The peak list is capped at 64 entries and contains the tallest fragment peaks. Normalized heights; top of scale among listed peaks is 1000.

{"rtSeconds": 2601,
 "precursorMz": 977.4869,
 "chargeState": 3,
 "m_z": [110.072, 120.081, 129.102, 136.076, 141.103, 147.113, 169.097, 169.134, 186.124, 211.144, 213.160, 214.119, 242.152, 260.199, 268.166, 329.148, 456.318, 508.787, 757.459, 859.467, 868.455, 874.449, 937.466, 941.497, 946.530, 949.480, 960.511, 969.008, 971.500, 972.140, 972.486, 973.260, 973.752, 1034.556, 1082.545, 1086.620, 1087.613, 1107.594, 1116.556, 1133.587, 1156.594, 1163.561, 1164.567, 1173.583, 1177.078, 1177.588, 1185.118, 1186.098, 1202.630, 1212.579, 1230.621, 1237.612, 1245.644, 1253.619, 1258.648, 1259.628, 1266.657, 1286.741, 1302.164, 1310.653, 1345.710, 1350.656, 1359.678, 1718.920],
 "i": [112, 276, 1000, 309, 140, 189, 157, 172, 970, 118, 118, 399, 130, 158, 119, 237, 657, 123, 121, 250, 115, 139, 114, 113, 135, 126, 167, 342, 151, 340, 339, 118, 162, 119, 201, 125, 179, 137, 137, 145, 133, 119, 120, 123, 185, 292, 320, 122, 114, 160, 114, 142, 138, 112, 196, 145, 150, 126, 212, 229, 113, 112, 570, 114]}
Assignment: NVDSFGFDSLMPEKNYTVEAMVPVIK
Confidence: high
Mods: none
Monoisotopic mass: 2929.4242 Da
Matched intensity: 38%
Cleavages seen: 9 of 25
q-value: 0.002
Species: Methanococcus maripaludis
Neutral mass: 2929.439 Da
Explained peaks:
129.10: y1-H2O
186.12: a2
456.32: y4
214.12: b2
136.08: imm(Y)
120.08: imm(F)
859.47: y15^2
329.15: b3
1082.55: y19^2
147.11: y1
260.20: y2
1086.62: y10
757.46: y7
1345.71: y12-H2O
1350.66: y24-NH3^2

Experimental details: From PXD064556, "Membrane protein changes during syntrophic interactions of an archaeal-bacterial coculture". The study's record names Nitratidesulfovibrio vulgaris str. Hildenborough and Methanococcus maripaludis S2. Recorded for this sample: treatment: monoculture; material: whole cells; medium: CCMA medium, anaerobic, 37 °C; time: stationary phase. The enzyme used for digestion was trypsin. Instrument: Orbitrap Exploris 480 (fragmentation by HCD).